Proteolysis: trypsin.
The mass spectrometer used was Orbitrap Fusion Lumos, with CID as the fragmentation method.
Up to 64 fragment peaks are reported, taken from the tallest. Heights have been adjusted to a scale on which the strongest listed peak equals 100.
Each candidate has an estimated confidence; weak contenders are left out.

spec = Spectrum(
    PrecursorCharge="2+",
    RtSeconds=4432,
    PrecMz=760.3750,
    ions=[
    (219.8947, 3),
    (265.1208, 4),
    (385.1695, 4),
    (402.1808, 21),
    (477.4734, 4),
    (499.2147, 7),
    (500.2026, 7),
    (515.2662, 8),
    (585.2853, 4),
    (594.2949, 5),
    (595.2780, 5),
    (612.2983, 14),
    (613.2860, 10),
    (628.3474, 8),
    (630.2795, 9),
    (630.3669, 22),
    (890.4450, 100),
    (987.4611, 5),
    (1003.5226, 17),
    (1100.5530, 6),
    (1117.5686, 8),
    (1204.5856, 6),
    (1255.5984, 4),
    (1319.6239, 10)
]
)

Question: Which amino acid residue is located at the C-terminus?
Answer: Methionine, M.

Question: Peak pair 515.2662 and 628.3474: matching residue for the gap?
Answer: A gap of 113.0812 fits leucine or isoleucine (L/I), residue mass 113.0841.

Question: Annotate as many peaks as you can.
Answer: 890.4450 -> y7, 402.1808 -> y3, 1003.5226 -> y8, 612.2983 -> b6-H2O, 1319.6239 -> y11, 613.2860 -> b6-NH3, 515.2662 -> y4, 1117.5686 -> y9, 628.3474 -> y5, 500.2026 -> b5-NH3, 499.2147 -> b5-H2O, 1204.5856 -> y10, 1100.5530 -> b10-H2O, 594.2949 -> y10-NH3 2+, 987.4611 -> b9-H2O, 385.1695 -> b4-H2O, 265.1208 -> y2

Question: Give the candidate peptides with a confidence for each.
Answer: SIDSNIFDLLHVM(+15.99)
Conf.: 99%
Alternative assignments: none

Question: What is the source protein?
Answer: Merozoite surface protein MSA180 (PF3D7_1014100, Q8IJQ4), residues 534 to 546.

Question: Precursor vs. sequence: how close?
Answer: Theoretical m/z = 760.3767, thus error = -2.2 ppm.

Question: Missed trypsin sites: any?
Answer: None were missed.

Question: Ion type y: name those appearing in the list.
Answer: y2, y3, y4, y5, y7, y8, y9, y10 and y11.